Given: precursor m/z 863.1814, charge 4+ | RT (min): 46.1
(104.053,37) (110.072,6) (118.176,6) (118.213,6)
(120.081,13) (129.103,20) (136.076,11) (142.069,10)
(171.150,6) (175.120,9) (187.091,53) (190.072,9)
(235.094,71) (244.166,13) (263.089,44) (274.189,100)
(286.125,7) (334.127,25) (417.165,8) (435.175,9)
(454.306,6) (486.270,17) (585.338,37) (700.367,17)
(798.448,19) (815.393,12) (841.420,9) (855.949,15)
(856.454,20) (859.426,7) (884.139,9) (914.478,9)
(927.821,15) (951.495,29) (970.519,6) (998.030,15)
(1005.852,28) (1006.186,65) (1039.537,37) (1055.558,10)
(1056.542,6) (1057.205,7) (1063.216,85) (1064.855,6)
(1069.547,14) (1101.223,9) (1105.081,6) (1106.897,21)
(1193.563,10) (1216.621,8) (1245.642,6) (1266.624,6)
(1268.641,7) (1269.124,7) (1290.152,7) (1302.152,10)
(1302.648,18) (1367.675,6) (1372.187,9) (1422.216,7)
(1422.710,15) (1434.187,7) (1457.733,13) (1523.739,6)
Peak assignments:
immonium M: 104.053
immonium Y: 136.076
y1: 175.120
a2: 235.094
b2: 263.089
y2: 274.189
b3: 334.127
b4-H2O: 417.165
b4: 435.175
y4: 486.270
y5: 585.338
y6: 700.367
y14^2+: 798.448
y7: 815.393
y15^2+: 855.949
y15^2+ 13C: 856.454
y24^3+: 884.139
y25^3+: 927.821
y26^3+: 951.495
y18^2+: 998.030
y27^3+: 1005.852
y27^3+ 13C: 1006.186
y28^3+: 1039.537
y19^2+: 1055.558
y29^3+: 1063.216
y20^2+: 1105.081
y30^3+: 1106.897
b23^2+: 1268.641
Candidate: MMATYAMGRLDVDGNLDVLREALVDDVPDVR, 99%
Modifications: none
Chemical formula: C146H241N41O49S3
Calculated monoisotopic mass: 3448.6789 Da
Mass error: +5.1 ppm
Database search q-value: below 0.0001
Precursor neutral mass: 3448.696 Da
Order not fixed by the main ion series: G8-D11, G14-L16, V18-L23, P28-D29

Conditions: The study covers Nitratidesulfovibrio vulgaris str. Hildenborough and Methanococcus maripaludis S2. Recorded for this sample: material: whole cells; medium: CCMA medium, anaerobic, 37 °C; time: stationary phase. Proteolytic enzyme: trypsin. Tandem mass spectra were obtained on Orbitrap Exploris 480 by means of HCD fragmentation.